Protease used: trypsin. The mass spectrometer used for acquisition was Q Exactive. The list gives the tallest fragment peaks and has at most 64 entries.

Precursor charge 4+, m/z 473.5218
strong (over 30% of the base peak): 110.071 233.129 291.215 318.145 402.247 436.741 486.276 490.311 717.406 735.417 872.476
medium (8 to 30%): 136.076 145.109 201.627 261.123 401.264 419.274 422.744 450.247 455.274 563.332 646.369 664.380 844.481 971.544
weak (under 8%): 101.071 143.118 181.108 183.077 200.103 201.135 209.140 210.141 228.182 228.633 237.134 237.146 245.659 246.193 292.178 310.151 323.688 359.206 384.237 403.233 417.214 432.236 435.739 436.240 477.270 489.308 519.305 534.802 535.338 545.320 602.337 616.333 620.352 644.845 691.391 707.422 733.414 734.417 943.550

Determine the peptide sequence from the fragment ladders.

With a charge of 4+, the precursor at m/z 473.5218 amounts to 1890.058 Da as a neutral molecule.

y series, reading in from the C-terminus, initial value water plus a proton (19.018):
y1 291.215: +272.197 = K(+144.10)
y2 419.274: +128.059 = Q
y3 490.311: +71.037 = A
Gap from the last y ion to MH+: 1400.75 = an unassigned stretch

In the b series, reading runs from the N-terminus and begins at a proton (1.007):
b1 292.178: +291.171 = F with the terminal +144.10
b3 450.247: +158.069 = a gap that could be A + S, or G + T
b4 563.332: +113.085 = L/I
b5 664.380: +101.048 = T
b6 735.417: +71.037 = A
b7 872.476: +137.059 = H
b8 971.544: +99.068 = V

Given the precursor mass, the b ion at 971.544 and the y ion at 490.311 break bonds that are 430.22 apart: an unassigned stretch

Putting the steps together: (itraq4)-F<gap 158.069>LTAHV<gap 430.22>AQK(itraq4). This is not a full sequence. Read L as L or I.

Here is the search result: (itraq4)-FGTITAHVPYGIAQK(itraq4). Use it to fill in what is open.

158.069: GT, 158.069 by calculation
430.22: PYGI, 430.222 by calculation
The whole peptide comes to 1890.061 Da, against 1890.058 measured.

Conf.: confident
Peak identities:
291.215,y1
419.274,y2
210.141,y2++
490.311,y3
245.659,y3++
292.178,b1
450.247,b3
563.332,b4
664.380,b5
735.417,b6
872.476,b7
436.741,b7++
971.544,b8
486.276,b8++
534.802,b9++
616.333,b10++
644.845,b11++
401.264,y2-H2O
402.247,y2-NH3
201.627,y2-NH3++
237.146,y3-NH3++
432.236,b3-H2O
545.320,b4-H2O
646.369,b5-H2O
717.406,b6-H2O
477.270,b8-H2O++
535.338,a4
707.422,a6
844.481,a7
943.550,a8
200.103,int. AQ
209.140,int. HV-CO
233.129,int. PY-CO
237.134,int. HV
261.123,int. PY
310.151,int. TAH
318.145,int. PYG
417.214,int. VPYG
101.071,immonium Q
110.071,immonium H
136.076,immonium Y
145.109,tag ion